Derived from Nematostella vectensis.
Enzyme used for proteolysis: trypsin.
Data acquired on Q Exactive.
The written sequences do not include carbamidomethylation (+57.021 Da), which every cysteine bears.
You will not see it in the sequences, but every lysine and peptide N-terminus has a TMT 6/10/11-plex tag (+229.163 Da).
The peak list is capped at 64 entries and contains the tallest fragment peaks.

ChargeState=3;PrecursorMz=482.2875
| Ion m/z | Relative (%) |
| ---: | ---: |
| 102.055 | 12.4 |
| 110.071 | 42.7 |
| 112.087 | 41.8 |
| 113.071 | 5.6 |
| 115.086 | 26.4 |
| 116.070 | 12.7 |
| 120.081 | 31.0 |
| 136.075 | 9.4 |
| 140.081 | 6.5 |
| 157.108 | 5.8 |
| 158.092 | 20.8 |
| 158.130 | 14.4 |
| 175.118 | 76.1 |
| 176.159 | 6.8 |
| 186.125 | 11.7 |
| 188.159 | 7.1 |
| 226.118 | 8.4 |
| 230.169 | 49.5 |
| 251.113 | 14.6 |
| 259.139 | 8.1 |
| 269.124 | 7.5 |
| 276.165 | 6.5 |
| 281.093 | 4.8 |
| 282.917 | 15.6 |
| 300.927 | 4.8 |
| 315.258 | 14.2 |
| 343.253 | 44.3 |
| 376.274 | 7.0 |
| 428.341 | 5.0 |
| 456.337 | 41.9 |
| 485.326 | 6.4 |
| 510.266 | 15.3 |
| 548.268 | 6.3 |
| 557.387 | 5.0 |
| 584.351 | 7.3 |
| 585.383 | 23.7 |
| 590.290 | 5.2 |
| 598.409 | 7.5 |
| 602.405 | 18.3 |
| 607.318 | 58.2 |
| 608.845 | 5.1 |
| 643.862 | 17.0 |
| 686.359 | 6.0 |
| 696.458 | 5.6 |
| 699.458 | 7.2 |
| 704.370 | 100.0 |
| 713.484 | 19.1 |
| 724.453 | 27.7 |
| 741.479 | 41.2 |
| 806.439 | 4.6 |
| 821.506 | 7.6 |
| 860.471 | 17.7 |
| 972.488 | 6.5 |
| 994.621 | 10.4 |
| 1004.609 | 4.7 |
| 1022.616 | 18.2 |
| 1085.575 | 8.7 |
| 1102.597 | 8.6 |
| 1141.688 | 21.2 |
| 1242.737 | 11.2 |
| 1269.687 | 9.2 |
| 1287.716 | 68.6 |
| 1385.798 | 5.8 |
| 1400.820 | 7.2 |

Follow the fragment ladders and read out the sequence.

From precursor m/z 482.2875 and charge 3+, the neutral mass comes to 1443.841 Da.

The y ladder begins at 19.018 (water plus a proton) and is read from the C-terminus:
y1 175.118: +156.100 = R
y2 276.165: +101.047 = T
y4 510.266: +234.101 = a mass that would fit A + Y, or F + S, or H + P
y5 607.318: +97.052 = P
y6 704.370: +97.052 = P
y7 860.471: +156.101 = R
y9 1102.597: +242.126 = a mass that would fit E + L/I
End of the y ladder to MH+: 342.25 = L/I with the terminal +229.16

b series read N-terminus first; origin at a proton (1.007):
b1 343.253: +342.246 = L/I with the terminal +229.16
b2 456.337: +113.084 = L/I
b3 585.383: +129.046 = E
b4 741.479: +156.096 = R
b? 1022.616: +281.137 = a gap (residues unknown)
Remainder from the last b ion to MH+ minus water: 404.22 = a gap (residues unknown)

Between the cleavages of b 1022.616 and y 510.266, by the precursor mass: 87.03 = S
Between the cleavages of b 1022.616 and y 276.165, by the precursor mass: 147.07 = F

LIERPPSFTR, calculated mass 1443.840 Da, is the peptide that was matched. Caveat: nothing in these steps tells L from I.

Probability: 99%
What each peak is:
704.370,y6
175.118,y1
607.318,y5
230.169,whole tag
343.253,b1
456.337,b2
112.087,immonium R-NH3
741.479,b4
120.081,immonium F
724.453,b4-NH3
585.383,b3
158.092,y1-NH3
713.484,a4
1022.616,b7
860.471,y7
510.266,y4
315.258,a1
102.055,immonium E
994.621,a7
1085.575,y9-NH3
1102.597,y9
259.139,y2-NH3
821.506,b5-NH3
972.488,y8-NH3
276.165,y2
686.359,y6-H2O
157.108,y1-H2O
590.290,y5-NH3
428.341,a2
557.387,a3
1004.609,b7-H2O